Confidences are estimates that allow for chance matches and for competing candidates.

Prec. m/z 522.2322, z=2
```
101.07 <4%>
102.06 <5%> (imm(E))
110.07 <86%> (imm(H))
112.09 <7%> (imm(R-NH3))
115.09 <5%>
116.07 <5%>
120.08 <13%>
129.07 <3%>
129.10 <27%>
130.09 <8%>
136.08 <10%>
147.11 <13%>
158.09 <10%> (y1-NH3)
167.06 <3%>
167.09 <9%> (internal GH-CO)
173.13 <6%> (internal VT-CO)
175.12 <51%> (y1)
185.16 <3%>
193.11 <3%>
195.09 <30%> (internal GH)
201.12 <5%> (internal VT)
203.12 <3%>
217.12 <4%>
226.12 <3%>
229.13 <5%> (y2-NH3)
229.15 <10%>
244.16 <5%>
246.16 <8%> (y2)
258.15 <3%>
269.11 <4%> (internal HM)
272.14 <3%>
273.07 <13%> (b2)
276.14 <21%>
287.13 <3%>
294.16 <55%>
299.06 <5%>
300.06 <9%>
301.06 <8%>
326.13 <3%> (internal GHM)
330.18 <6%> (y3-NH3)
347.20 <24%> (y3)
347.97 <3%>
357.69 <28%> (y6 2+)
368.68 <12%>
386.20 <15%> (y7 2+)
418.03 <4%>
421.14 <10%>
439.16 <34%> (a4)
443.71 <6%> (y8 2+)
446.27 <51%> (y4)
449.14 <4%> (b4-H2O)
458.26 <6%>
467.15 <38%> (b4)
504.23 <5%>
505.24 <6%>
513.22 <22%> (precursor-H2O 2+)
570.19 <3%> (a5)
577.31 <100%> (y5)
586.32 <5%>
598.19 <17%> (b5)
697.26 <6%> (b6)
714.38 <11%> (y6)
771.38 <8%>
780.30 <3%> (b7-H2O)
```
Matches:
* [+27.9949]-EDGHMVTAR | 0.90
Elemental formula: C41H66N14O16S
Mass error: -0.3 ppm
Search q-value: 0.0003
Order not fixed by the main ion series: none

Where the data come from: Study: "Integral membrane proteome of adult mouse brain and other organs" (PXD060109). The sample was sourced from Mus musculus. Experimental condition: genotype: wild type; material: intestine; extract: integral membrane fraction (carbonate-extracted); time: adult. Cleavage enzyme: trypsin.